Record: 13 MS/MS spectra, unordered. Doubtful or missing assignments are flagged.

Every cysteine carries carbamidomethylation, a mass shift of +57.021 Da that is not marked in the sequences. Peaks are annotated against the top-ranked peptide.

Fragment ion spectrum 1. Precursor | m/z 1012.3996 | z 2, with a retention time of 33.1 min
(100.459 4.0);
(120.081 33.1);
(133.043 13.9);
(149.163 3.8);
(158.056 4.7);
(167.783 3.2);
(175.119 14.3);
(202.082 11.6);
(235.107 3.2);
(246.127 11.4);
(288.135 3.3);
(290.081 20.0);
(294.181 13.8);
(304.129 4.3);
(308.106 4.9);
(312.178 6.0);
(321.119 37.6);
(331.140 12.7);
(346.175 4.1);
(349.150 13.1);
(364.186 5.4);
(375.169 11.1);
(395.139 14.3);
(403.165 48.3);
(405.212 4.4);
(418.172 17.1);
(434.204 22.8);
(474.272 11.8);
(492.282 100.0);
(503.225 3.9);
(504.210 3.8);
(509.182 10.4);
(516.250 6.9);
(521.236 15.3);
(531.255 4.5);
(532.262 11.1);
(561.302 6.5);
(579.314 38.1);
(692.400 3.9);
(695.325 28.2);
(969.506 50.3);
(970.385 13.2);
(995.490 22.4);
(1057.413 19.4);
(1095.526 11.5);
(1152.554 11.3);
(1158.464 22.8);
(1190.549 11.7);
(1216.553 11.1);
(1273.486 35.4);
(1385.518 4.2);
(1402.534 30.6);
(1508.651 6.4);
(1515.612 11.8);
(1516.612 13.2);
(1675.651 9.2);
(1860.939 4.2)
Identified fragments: [(403.165, "int. CLE"), (1273.486, "y10"), (120.081, "imm(F)"), (1402.534, "y11"), (695.325, "y5"), (1158.464, "y9"), (1057.413, "y8"), (395.139, "int. SFC"), (175.119, "y1"), (133.043, "imm(C(cam))"), (1516.612, "y12 isotope"), (970.385, "y7"), (349.150, "b3"), (331.140, "b3-18"), (1515.612, "y12"), (202.082, "b2"), (532.262, "y4"), (509.182, "b4"), (1675.651, "y13"), (312.178, "y2"), (1385.518, "y11-17")]
Interpretation: [Carbamyl]-ASFCLEDTSCDYGYHR
How sure: likely, 70%
Next best: another sequence or form (unlikely, 30%)

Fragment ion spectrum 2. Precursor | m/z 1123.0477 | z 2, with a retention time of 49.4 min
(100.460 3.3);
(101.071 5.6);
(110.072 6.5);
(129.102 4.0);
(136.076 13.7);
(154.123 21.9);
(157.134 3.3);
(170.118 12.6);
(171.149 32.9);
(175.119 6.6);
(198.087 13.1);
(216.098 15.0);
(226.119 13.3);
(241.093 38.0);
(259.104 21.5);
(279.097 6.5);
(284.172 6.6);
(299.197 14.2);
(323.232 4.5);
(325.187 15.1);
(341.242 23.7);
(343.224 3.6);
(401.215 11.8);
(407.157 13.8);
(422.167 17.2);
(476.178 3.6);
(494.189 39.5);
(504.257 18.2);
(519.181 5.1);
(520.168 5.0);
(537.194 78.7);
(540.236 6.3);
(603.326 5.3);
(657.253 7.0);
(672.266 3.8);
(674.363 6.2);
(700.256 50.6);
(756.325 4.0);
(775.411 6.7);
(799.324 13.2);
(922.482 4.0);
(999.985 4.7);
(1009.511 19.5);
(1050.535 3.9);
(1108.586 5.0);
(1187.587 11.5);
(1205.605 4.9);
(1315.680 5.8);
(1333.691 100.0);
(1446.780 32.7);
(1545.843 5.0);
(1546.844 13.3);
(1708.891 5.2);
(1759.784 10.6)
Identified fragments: [(1333.691, "y12"), (537.194, "b4"), (700.256, "b5"), (241.093, "b2-18"), (1446.780, "y13"), (259.104, "b2"), (1009.511, "y9"), (504.257, "y4"), (422.167, "b3"), (325.187, "int. PQV"), (407.157, "int. QYD"), (136.076, "imm(Y)"), (226.119, "int. PQ"), (799.324, "b6"), (775.411, "y7"), (284.172, "y2"), (279.097, "int. YD"), (110.072, "imm(H)"), (674.363, "y6"), (1315.680, "y12-18"), (101.071, "imm(Q)"), (603.326, "y5"), (519.181, "b4-18"), (520.168, "b4-17"), (1545.843, "y14"), (1108.586, "y10"), (129.102, "y1-18"), (922.482, "y8"), (672.266, "a5")]
Interpretation: [Carbamyl]-SQYDYVLPQVSFTAVGYHK
How sure: probable, 90%
Next best: -
Modified residues: carbamylation on the N-terminus
Backbone bonds with an ion: 14 of 18
Order taken from the database: S1-Q2, P8-Q9, G16-Y17, H18-K19

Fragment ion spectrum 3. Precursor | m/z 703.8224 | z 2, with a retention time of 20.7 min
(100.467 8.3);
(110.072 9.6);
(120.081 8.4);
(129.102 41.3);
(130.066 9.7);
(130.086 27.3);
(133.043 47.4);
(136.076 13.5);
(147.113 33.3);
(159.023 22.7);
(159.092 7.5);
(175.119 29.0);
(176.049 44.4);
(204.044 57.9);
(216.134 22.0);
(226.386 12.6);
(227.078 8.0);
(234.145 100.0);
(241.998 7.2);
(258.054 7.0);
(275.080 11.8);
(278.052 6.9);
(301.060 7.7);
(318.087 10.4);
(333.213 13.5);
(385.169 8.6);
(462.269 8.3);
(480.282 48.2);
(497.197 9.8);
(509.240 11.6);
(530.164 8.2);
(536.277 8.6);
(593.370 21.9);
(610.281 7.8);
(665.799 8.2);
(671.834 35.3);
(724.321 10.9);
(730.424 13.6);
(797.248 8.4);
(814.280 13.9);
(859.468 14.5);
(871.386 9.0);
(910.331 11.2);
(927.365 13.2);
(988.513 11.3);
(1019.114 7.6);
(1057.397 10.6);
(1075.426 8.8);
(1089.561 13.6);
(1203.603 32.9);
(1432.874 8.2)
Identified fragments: [(234.145, "y2"), (204.044, "b1"), (480.282, "y4"), (133.043, "imm(C(cam))"), (176.049, "a1"), (129.102, "y1-18"), (147.113, "y1"), (1203.603, "y10"), (130.086, "y1-17"), (216.134, "y2-18"), (593.370, "y5"), (859.468, "y7"), (814.280, "b6"), (1089.561, "y9"), (730.424, "y6"), (333.213, "y3"), (927.365, "b7"), (509.240, "int. EEHI"), (988.513, "y8"), (910.331, "b7-17"), (1057.397, "b8-17"), (318.087, "b2"), (497.197, "int. TEEH"), (110.072, "imm(H)"), (536.277, "y9-18^2+"), (797.248, "b6-17"), (120.081, "imm(F)"), (462.269, "y4-18"), (530.164, "b4-18"), (301.060, "b2-17")]
Interpretation: [Carbamyl]-CNTEEHIFVSK
How sure: probable, 90%
Next best: -
Modified residues: carbamylation on the N-terminus
Backbone bonds with an ion: 10 of 10
Order taken from the database: none

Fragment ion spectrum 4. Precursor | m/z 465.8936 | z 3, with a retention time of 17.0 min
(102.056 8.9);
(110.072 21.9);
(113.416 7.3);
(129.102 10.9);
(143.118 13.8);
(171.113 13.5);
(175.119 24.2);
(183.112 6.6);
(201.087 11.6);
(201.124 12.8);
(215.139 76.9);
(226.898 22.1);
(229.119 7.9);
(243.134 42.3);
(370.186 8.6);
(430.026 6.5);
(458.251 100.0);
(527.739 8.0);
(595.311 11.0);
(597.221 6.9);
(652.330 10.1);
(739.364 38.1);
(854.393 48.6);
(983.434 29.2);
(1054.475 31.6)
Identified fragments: [(458.251, "y3"), (215.139, "a2"), (854.393, "y7"), (243.134, "b2"), (739.364, "y6"), (1054.475, "y9"), (983.434, "y8"), (175.119, "y1"), (110.072, "imm(H)"), (143.118, "int. VA-28"), (171.113, "int. VA"), (201.124, "int. EV-28"), (201.087, "int. AE"), (595.311, "y4"), (652.330, "y5"), (102.056, "imm(E)"), (370.186, "y6^2+"), (527.739, "y9^2+"), (229.119, "int. EV")]
Interpretation: LEVAEDSGHPWR
How sure: confident, 99%
Next best: -
Modified residues: none
Backbone bonds with an ion: 9 of 11
Cleavage: one end was not made by the enzyme
Order taken from the database: L1-E2, P10-W11

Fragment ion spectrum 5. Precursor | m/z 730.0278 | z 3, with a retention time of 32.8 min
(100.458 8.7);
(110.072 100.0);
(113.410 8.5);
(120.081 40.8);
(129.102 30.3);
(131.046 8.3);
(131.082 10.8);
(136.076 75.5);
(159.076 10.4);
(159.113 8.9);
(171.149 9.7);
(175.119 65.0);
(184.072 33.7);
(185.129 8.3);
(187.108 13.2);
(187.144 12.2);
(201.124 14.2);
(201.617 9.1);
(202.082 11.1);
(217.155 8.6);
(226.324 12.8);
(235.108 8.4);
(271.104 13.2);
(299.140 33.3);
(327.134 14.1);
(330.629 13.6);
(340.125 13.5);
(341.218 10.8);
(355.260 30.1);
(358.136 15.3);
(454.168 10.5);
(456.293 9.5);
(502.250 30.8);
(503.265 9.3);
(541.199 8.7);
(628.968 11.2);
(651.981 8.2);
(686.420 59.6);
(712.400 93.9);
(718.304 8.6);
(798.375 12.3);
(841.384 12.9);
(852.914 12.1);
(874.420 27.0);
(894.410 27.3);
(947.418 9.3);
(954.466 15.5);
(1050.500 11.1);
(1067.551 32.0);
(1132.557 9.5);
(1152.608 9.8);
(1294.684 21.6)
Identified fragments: [(110.072, "imm(H)"), (184.072, "b2-18"), (1067.551, "b10"), (894.410, "y8"), (874.420, "b17^2+"), (1294.684, "b13"), (954.466, "b9"), (358.136, "b4-18"), (340.125, "int. DHS"), (271.104, "b3-18"), (841.384, "b8"), (1050.500, "y10"), (202.082, "b2"), (341.218, "int. LAGV"), (454.168, "int. HSND"), (217.155, "y2"), (131.046, "b1")]
Interpretation: [Carbamyl]-SASSLNHTILAGVHSNDHSVV
How sure: possible, 40%
Next best: another sequence or form (possible, 60%)

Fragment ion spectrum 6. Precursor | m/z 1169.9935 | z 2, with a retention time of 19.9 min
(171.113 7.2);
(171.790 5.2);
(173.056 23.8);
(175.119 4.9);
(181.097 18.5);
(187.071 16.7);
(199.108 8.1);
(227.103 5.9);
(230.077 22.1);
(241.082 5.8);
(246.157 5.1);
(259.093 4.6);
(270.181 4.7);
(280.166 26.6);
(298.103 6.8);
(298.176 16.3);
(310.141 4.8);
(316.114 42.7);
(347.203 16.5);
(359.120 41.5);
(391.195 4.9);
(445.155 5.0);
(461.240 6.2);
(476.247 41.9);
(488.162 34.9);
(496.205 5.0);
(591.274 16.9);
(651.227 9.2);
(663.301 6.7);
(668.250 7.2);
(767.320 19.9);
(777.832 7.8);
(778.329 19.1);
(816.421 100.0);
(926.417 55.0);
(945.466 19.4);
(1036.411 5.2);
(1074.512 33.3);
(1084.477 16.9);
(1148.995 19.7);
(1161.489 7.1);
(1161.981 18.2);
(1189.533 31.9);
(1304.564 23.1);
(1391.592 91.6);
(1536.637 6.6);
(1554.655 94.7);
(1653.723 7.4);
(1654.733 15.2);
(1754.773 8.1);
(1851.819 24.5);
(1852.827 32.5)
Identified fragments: [(816.421, "y7"), (1554.655, "y13"), (1391.592, "y12"), (926.417, "y16^2+"), (316.114, "int. GEE"), (476.247, "y4"), (359.120, "b3"), (488.162, "b4"), (1074.512, "y9"), (1852.827, "y16 isotope"), (1189.533, "y10"), (280.166, "int. PTV-18"), (1851.819, "y16"), (173.056, "b1"), (1304.564, "y11"), (230.077, "b2"), (767.320, "b7-18"), (945.466, "y8"), (181.097, "int. PT-18"), (1161.981, "prec-17^2+ isotope"), (591.274, "y5"), (187.071, "int. GE"), (347.203, "y3"), (298.176, "int. PTV"), (1754.773, "y15"), (199.108, "int. PT"), (777.832, "y13^2+"), (1653.723, "y14"), (668.250, "b6-18"), (171.113, "int. PT-28"), (1161.489, "prec-17^2+"), (298.103, "int. GEE-18"), (663.301, "int. PTVYSD"), (1536.637, "y13-18"), (461.240, "int. PTVY"), (227.103, "int. EP"), (241.082, "int. EE-18"), (246.157, "y2"), (175.119, "y1"), (259.093, "int. EE")]
Interpretation: [Carbamyl]-EGEEPTVYSDDEEPKDETAR
How sure: probable, 90%
Next best: -
Modified residues: carbamylation on the N-terminus
Backbone bonds with an ion: 18 of 19
Order taken from the database: P14-K15

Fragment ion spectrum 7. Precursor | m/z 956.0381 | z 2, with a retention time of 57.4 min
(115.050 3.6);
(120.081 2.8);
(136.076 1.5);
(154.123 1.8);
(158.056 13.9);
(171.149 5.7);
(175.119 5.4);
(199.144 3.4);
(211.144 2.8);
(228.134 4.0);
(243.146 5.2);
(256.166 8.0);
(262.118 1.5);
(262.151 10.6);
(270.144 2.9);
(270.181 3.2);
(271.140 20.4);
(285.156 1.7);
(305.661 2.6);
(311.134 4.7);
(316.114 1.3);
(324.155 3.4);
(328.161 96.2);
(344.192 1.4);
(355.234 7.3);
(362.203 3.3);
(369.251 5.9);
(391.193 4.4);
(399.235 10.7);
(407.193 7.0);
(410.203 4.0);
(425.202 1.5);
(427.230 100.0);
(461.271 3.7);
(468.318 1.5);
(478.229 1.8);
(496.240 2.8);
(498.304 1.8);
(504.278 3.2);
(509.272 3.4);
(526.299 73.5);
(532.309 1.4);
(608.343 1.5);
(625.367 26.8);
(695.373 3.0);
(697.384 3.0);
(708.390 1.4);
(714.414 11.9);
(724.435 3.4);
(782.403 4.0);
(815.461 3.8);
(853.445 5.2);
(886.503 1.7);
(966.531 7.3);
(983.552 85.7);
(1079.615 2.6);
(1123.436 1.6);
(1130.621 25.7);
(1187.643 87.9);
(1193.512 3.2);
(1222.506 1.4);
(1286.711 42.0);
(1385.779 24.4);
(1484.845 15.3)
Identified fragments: [(427.230, "b4"), (328.161, "b3"), (1187.643, "y11"), (983.552, "y9"), (526.299, "b5"), (1286.711, "y12"), (625.367, "b6"), (1130.621, "y10"), (1385.779, "y13"), (271.140, "b2"), (1484.845, "y14"), (158.056, "b1"), (714.414, "y6"), (399.235, "a4"), (262.151, "y2"), (256.166, "int. GVV"), (355.234, "int. GVVV"), (966.531, "y9-17"), (369.251, "int. IGVV"), (171.149, "int. VV-28"), (175.119, "y1"), (243.146, "a2"), (311.134, "b3-17"), (391.193, "y3"), (410.203, "b4-17"), (815.461, "y7"), (724.435, "b7"), (199.144, "int. VV"), (509.272, "b5-17"), (504.278, "y4"), (270.181, "int. IGV"), (697.384, "y6-17"), (270.144, "int. PAT"), (211.144, "int. PI"), (120.081, "imm(F)"), (498.304, "a5"), (886.503, "y8"), (608.343, "b6-17")]
Interpretation: [Carbamyl]-NIGVVVVGFPATPIIESR
How sure: probable, 90%
Next best: -
Modified residues: carbamylation on the N-terminus
Backbone bonds with an ion: 16 of 17
Order taken from the database: P13-I14

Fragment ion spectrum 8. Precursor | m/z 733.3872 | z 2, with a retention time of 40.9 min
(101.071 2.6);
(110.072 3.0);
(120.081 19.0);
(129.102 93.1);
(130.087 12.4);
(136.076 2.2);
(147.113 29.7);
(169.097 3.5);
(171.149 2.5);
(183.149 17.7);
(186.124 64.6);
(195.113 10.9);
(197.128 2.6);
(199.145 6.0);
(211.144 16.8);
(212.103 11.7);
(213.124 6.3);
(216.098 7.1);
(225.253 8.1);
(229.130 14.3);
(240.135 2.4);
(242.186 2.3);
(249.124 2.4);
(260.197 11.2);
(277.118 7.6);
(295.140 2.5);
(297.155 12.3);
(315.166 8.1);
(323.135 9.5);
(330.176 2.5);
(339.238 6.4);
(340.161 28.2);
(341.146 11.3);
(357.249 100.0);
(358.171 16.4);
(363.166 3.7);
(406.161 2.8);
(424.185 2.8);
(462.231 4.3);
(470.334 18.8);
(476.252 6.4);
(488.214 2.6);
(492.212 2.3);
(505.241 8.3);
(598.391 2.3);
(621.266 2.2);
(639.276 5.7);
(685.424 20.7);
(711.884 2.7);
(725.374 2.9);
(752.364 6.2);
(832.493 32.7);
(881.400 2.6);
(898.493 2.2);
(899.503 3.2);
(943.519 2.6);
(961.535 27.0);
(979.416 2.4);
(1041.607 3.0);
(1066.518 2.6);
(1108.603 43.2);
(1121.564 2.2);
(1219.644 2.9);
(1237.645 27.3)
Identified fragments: [(357.249, "y3"), (129.102, "y1-18"), (1108.603, "y9"), (832.493, "y7"), (147.113, "y1"), (340.161, "b3-18"), (1237.645, "y10"), (961.535, "y8"), (685.424, "y6"), (120.081, "imm(F)"), (470.334, "y4"), (183.149, "int. LP-28"), (211.144, "int. LP"), (358.171, "b3"), (229.130, "b2"), (130.087, "y1-17"), (212.103, "b2-17"), (341.146, "b3-17"), (260.197, "y2"), (505.241, "b4"), (277.118, "int. EF"), (216.098, "int. SQ"), (339.238, "y3-18"), (476.252, "int. FSQL"), (363.166, "int. FSQ"), (1219.644, "y10-18"), (406.161, "int. EFE"), (424.185, "int. FEF"), (101.071, "imm(Q)"), (488.214, "b4-17"), (943.519, "y8-18"), (330.176, "a3"), (979.416, "b8-17"), (249.124, "int. EF-28"), (492.212, "int. EFSQ"), (598.391, "y5"), (242.186, "y2-18")]
Interpretation: [Carbamyl]-GKEFEFSQLPLK
How sure: probable, 85%
Next best: another sequence or form (unlikely, 15%)
Modified residues: carbamylation on the N-terminus
Backbone bonds with an ion: 10 of 11
Order taken from the database: G1-K2

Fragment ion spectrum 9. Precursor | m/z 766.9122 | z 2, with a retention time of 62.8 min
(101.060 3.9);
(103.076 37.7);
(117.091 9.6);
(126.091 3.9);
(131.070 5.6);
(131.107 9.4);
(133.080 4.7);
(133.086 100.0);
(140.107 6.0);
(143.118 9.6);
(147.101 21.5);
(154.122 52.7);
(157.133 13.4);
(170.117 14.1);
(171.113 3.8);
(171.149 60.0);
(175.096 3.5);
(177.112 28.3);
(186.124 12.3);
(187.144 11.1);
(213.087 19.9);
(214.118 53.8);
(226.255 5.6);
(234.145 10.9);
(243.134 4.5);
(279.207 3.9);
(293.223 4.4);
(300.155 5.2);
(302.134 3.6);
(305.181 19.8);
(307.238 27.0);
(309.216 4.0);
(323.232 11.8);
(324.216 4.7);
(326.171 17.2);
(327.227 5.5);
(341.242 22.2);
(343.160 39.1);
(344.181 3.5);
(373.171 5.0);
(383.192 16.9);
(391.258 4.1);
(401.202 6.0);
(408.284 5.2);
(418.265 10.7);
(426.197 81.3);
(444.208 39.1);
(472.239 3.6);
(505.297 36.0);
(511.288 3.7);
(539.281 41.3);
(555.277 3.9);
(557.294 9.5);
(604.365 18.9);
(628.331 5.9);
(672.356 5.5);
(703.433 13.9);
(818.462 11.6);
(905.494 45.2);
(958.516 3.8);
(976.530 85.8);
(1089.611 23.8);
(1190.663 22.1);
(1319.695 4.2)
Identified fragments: [(976.530, "y10"), (426.197, "b4-18"), (214.118, "b2"), (905.494, "y9"), (539.281, "b5-18"), (444.208, "b4"), (343.160, "b3"), (505.297, "y5"), (1089.611, "y11"), (1190.663, "y12"), (305.181, "y3"), (604.365, "y6"), (326.171, "int. LET-18"), (703.433, "y7"), (186.124, "a2"), (818.462, "y8"), (234.145, "y2"), (418.265, "y4"), (557.294, "b5"), (401.202, "int. SDVV"), (628.331, "b6"), (373.171, "int. ASDV"), (243.134, "int. LE"), (1319.695, "y13"), (958.516, "y10-18"), (302.134, "int. SDV"), (344.181, "int. LET")]
Interpretation: [Carbamyl]-GLETIASDVVSLASK
How sure: probable, 90%
Next best: -
Modified residues: carbamylation on the N-terminus
Backbone bonds with an ion: 12 of 14
Order taken from the database: G1-L2, S14-K15

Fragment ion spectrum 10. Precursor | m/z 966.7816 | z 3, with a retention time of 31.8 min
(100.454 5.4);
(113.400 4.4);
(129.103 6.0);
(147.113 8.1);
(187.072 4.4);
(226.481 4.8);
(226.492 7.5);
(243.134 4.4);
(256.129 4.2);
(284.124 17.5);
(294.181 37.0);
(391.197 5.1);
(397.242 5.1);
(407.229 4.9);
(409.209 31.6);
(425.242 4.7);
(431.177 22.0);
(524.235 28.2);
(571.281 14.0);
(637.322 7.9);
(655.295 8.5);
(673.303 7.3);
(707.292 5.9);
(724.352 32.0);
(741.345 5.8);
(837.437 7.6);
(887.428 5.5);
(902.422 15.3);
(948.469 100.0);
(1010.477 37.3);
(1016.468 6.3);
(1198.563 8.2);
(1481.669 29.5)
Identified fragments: [(1010.477, "y9"), (1481.669, "y14"), (284.124, "int. PGE"), (655.295, "y12-18^2+"), (1198.563, "y11"), (147.113, "y1"), (1016.468, "b9"), (129.103, "y1-18"), (741.345, "y14^2+"), (887.428, "b8")]
Interpretation: SPIM[Oxidation]NTNLETGELPGESTPTEYSQSAK with an M+1 precursor
How sure: possible, 60%
Next best: another sequence or form (possible, 40%)

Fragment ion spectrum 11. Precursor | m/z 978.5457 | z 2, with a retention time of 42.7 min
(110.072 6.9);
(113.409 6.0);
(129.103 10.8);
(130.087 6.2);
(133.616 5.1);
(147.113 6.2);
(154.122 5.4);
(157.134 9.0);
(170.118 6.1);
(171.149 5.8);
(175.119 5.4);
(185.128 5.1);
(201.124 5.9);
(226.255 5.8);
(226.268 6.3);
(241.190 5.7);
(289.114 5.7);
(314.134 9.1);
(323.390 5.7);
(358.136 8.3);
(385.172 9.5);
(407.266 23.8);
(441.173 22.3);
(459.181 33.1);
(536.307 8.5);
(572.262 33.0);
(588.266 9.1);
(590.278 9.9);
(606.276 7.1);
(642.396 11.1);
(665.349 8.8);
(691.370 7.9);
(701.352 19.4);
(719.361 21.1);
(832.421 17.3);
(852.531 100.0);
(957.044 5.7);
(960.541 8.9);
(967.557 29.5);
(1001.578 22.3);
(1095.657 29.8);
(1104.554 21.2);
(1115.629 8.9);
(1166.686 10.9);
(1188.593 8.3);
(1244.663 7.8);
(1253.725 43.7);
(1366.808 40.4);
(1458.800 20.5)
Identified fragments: [(852.531, "y8"), (1253.725, "y12"), (1366.808, "y13"), (459.181, "b5-18"), (572.262, "b6-18"), (1095.657, "y10"), (967.557, "y9"), (407.266, "int. PLPV"), (1104.554, "b11"), (642.396, "y6"), (1166.686, "y11"), (590.278, "b6"), (157.134, "int. IA-28"), (358.136, "b4-18"), (201.124, "int. LS"), (289.114, "b3"), (175.119, "y1"), (185.128, "int. IA")]
Interpretation: [Carbamyl]-GTSSTILSAKDPLPVIASR
How sure: likely, 80%
Next best: another sequence or form (unlikely, 20%)

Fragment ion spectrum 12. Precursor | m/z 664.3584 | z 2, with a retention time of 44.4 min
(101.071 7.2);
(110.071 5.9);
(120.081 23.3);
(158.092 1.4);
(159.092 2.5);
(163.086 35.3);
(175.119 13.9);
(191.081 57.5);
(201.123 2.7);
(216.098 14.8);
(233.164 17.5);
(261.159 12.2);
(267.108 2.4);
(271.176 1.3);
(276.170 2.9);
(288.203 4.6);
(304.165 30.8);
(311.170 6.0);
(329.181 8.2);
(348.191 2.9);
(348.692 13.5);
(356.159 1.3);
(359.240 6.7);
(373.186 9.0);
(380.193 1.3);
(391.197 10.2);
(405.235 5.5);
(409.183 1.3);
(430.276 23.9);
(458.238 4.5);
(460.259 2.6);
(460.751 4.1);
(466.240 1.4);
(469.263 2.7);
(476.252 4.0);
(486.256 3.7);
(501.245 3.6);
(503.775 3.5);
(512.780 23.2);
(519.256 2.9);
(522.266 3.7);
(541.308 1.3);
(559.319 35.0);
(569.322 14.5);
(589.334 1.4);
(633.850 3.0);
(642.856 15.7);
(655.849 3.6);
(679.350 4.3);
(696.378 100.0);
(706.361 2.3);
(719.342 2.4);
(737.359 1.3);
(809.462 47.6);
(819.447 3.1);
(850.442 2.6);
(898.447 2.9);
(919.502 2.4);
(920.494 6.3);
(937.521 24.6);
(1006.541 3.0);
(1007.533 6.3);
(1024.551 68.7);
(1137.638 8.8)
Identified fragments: [(696.378, "y6"), (1024.551, "y9"), (191.081, "b1"), (809.462, "y7"), (163.086, "a1"), (559.319, "y5"), (304.165, "b2"), (937.521, "y8"), (430.276, "y4"), (120.081, "imm(F)"), (512.780, "y9^2+"), (216.098, "int. SQ"), (569.322, "y10^2+"), (175.119, "y1"), (348.692, "y6^2+"), (391.197, "b3"), (373.186, "b3-18"), (1137.638, "y10"), (329.181, "int. LSQ"), (101.071, "imm(Q)"), (359.240, "y3"), (920.494, "y8-17"), (1007.533, "y9-17"), (311.170, "int. LSQ-18"), (110.071, "imm(H)"), (405.235, "y7^2+"), (288.203, "y2"), (679.350, "y6-17"), (460.751, "y8-17^2+"), (501.245, "b4-18"), (655.849, "prec-17^2+"), (503.775, "y9-18^2+"), (1006.541, "y9-18"), (519.256, "b4"), (898.447, "b7"), (276.170, "a2"), (201.123, "int. LS"), (469.263, "y8^2+"), (460.259, "y8-18^2+"), (267.108, "int. HE"), (919.502, "y8-18"), (158.092, "y1-17"), (466.240, "int. SQIH"), (271.176, "y2-17"), (380.193, "int. IHE"), (409.183, "int. HEAA"), (541.308, "y5-18")]
Interpretation: [Carbamyl]-FLSQIHEAALR
How sure: probable, 90%
Next best: -
Modified residues: carbamylation on the N-terminus
Backbone bonds with an ion: 10 of 10
Order taken from the database: none

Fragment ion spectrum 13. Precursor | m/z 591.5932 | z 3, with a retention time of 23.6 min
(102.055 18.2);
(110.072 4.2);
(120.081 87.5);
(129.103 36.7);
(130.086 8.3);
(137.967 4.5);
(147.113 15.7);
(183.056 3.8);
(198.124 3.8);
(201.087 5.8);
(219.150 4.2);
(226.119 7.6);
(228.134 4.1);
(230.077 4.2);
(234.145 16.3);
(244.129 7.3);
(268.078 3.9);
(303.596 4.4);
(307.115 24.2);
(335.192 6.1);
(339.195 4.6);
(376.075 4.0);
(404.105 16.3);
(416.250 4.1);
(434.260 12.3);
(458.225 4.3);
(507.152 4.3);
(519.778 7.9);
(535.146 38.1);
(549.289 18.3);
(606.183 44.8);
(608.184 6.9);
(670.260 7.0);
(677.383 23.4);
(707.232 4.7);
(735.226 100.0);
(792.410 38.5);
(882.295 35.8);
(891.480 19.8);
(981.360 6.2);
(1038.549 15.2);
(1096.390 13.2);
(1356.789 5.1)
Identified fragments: [(735.226, "b7"), (120.081, "imm(F)"), (606.183, "b6-18"), (792.410, "y7"), (535.146, "b5-18"), (129.103, "y1-18"), (882.295, "b8"), (677.383, "y6"), (891.480, "y8"), (549.289, "y5"), (404.105, "b4-18"), (234.145, "y2"), (147.113, "y1"), (1038.549, "y9"), (1096.390, "b10"), (434.260, "y4"), (130.086, "y1-17"), (519.778, "y9^2+"), (244.129, "int. DK"), (670.260, "b12^2+"), (981.360, "b9"), (335.192, "y3"), (707.232, "a7"), (339.195, "y6^2+"), (458.225, "int. VDKD"), (416.250, "y4-18")]
Interpretation: M[Oxidation]GCGMAE[Dehydrated]FVDKDVTSK
How sure: possible, 50%
Next best: MGCGM[Oxidation]AE[Dehydrated]FVDKDVTSK (unlikely, 5%); another sequence or form (possible, 45%)
Same sequence; the site is what is uncertain.

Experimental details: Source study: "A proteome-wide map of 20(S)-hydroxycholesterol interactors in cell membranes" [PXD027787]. The sample was obtained from Mus musculus. A biotinylated, photoreactive chemoproteomics probe mimicking the osteogenic oxysterol 20(S)-hydroxycholesterol was used to map its protein interactors in membranes of living mouse fibroblasts. Probe pulldowns with competition by 20(S)-hydroxycholesterol and related sterols were quantified by TMT multiplexing or label-free analysis. Experimental condition: strain: NIH3T3; material: cell lysate; extract: biotinylated 20(S)-hydroxycholesterol probe pulldown. enzyme=trypsin. These are HCD spectra.